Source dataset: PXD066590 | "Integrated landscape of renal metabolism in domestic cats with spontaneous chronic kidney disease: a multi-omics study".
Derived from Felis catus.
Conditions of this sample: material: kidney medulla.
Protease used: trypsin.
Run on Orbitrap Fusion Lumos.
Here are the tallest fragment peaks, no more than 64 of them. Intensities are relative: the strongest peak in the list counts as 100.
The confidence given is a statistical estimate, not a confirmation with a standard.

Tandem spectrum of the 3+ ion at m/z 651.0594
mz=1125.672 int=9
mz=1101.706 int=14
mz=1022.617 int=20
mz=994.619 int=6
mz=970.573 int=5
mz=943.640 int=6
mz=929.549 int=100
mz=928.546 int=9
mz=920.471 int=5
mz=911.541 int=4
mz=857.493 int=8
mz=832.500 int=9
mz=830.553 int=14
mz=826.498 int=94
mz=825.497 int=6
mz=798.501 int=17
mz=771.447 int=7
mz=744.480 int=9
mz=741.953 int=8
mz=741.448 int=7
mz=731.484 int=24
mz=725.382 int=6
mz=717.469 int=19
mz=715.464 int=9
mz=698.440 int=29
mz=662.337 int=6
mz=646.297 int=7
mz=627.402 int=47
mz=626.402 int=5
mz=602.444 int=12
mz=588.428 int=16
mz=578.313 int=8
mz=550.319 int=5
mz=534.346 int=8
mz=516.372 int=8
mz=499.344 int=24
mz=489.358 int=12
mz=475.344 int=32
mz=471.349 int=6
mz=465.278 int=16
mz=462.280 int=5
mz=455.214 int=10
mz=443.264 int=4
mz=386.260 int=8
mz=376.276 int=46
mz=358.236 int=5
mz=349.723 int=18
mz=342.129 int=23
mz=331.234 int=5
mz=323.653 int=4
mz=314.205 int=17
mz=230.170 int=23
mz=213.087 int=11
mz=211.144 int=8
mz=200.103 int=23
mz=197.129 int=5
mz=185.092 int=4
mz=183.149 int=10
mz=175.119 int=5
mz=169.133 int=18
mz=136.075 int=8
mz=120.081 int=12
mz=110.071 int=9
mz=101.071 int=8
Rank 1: [+229.1629]-VGLQAQPVPDEIVK[+229.1629] - confident, 99%
Mods: a TMT 6/10/11-plex tag on the N-terminus and a TMT 6/10/11-plex tag on K14
Formula: C83[13C]8H153N19[15N]2O25
Share of listed intensity explained: 67%
Cleavages seen: 11 of 13
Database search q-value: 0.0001
Source protein: Ankyrin 3 (ANK3, A0ABI7YPN3)
Organism: Felis catus
Precursor neutral mass: 1950.156 Da
Ion assignments:
| m/z | ion |
|---|---|
| 101.071 | Imm-Q |
| 169.133 | internal PV-CO |
| 185.092 | internal PD-CO |
| 197.129 | internal PV |
| 200.103 | internal QA |
| 213.087 | internal PD |
| 230.170 | tag ion |
| 342.129 | internal PDE |
| 376.276 | y1 |
| 386.260 | b2 |
| 455.214 | internal PDEI |
| 465.278 | y6²⁺ |
| 471.349 | a3 |
| 475.344 | y2 |
| 499.344 | b3 |
| 588.428 | y3 |
| 627.402 | b4 |
| 698.440 | b5 |
| 717.469 | y4 |
| 798.501 | a6 |
| 826.498 | b6 |
| 832.500 | y5 |
| 911.541 | y6-H2O |
| 929.549 | y6 |
| 994.619 | a8 |
| 1022.617 | b8 |
| 1125.672 | y8 |